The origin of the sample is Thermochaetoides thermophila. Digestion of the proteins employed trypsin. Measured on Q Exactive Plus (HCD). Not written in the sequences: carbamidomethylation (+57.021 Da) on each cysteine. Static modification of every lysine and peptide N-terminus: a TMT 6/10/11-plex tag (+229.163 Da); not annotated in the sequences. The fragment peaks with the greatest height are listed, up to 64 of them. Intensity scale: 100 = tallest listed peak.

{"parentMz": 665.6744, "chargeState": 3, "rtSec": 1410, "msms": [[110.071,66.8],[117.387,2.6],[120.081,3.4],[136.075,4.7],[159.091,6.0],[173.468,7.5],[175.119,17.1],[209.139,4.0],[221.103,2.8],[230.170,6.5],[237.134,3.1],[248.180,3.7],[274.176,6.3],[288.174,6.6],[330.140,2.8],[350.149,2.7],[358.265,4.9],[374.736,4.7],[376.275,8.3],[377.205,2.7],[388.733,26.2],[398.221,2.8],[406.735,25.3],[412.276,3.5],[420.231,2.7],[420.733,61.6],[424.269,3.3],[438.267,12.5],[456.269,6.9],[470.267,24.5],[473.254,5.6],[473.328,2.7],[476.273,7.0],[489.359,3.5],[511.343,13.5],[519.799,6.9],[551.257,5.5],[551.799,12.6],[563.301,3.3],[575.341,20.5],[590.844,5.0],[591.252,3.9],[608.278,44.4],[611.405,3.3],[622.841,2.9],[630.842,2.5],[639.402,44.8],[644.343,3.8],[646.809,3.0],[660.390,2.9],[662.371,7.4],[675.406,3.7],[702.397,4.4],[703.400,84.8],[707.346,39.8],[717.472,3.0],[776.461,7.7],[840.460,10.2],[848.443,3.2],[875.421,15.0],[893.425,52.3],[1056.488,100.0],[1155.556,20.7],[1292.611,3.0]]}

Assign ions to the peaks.
y1 at 175.119, y5 at 551.257, y6 at 608.278, y7 at 707.346, y8 at 893.425, y9 at 1056.488, y10 at 1155.556, y11 at 1292.611, y11(2+) at 646.809, b1 at 377.205, b2 at 476.273, b3 at 575.341, b4 at 703.400, b5 at 840.460, b5(2+) at 420.733, b6(2+) at 470.267, b7(2+) at 551.799, y3-17 at 330.140, y6-17 at 591.252, y8-18 at 875.421, b2-64 at 412.276, b3-64 at 511.343, b4-64 at 639.402, b5-64 at 776.461, a4 at 675.406, prec-64(3+) at 644.343, int HV-28 at 209.139, int HV at 237.134, int YW at 350.149, immonium H at 110.071, immonium F at 120.081, immonium Y at 136.075, immonium W at 159.091, intact tag at 230.170

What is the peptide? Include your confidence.
M(+15.99)VVQHVYWVGGFGDR
Confidence: 0.99